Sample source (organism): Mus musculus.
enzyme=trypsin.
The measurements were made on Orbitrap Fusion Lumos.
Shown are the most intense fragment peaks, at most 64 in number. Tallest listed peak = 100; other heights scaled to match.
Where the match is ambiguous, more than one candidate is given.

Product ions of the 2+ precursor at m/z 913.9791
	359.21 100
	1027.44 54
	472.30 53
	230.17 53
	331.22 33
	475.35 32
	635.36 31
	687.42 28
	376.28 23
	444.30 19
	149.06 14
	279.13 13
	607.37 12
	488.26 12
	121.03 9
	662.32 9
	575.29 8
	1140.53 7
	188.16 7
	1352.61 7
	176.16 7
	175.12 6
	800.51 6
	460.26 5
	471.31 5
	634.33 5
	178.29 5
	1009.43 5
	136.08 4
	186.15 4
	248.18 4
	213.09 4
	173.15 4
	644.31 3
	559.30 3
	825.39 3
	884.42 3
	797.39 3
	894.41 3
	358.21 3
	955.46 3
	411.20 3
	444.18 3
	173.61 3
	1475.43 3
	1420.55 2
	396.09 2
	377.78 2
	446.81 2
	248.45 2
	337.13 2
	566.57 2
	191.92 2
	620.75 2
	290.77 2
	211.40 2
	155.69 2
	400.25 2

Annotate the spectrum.
376.28 → y1 +K[TMT6plex]
475.35 → y2 +V
687.42 → y4 +PD
800.51 → y5 +I
359.21 → b1 +[TMT6plex]-E
488.26 → b2 +E
575.29 → b3 +S
662.32 → b4 +S
825.39 → b5 +Y
1027.44 → b7 +SD
1140.53 → b8 +I
1352.61 → b10 +PD
644.31 → b4-18
894.41 → b6-18
1009.43 → b7-18
331.22 → a1
460.26 → a2
634.33 → a4
797.39 → a5
213.09 → internal-PD
136.08 → Y immonium
230.17 → whole tag

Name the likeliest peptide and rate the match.
[TMT6plex]-EESSYSDIPDVK[TMT6plex]
Posterior probability: 99%
Runners-up: n/a